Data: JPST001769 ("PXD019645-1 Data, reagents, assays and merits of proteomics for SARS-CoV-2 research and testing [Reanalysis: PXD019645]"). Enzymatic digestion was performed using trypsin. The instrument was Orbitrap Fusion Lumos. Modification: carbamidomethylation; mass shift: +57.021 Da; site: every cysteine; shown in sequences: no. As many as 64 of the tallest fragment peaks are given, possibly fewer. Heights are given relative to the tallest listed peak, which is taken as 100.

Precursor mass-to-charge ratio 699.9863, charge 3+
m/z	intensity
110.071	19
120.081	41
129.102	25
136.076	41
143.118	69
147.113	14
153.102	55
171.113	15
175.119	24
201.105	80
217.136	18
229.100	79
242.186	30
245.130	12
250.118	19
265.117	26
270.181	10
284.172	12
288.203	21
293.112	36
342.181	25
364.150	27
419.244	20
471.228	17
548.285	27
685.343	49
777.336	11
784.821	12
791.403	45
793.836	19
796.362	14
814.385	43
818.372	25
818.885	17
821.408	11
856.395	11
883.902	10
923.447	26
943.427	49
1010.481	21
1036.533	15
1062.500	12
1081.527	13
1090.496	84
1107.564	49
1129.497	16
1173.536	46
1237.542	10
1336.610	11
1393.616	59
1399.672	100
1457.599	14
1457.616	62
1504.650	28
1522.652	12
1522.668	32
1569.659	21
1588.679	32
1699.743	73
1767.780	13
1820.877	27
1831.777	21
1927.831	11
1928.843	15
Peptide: AVPMIEGYM[Oxidation]FEEHEMIR
Confidence: low, 50%
Other contenders: AVPMIEGYM[Oxidation]FEEHEMLR, low, 50%
I/L variants: identical fragment masses.
Assigned peaks (first sequence):
y_8: 1090.50
int PM-CO: 201.11
int PM: 229.10
y_13: 1699.74
a_2: 143.12
y_11: 1457.62
y_11-CH4SO: 1393.62
b_2-H2O: 153.10
y_5: 685.34
y_7: 943.43
y_9-CH4SO: 1173.54
y_6: 814.39
immonium Y: 136.08
immonium F: 120.08
y_12-CH4SO: 1522.67
y_4: 548.29
int PMI: 342.18
y_1: 175.12
y_2: 288.20
y_3: 419.24
y_12 2+: 793.84
immonium H: 110.07
int MI-CO: 217.14
int PMIE: 471.23
y_15 iso1: 1928.84
b_2: 171.11
int MI: 245.13
y_12-H2O 2+: 784.82
y_15: 1927.83
y_9: 1237.54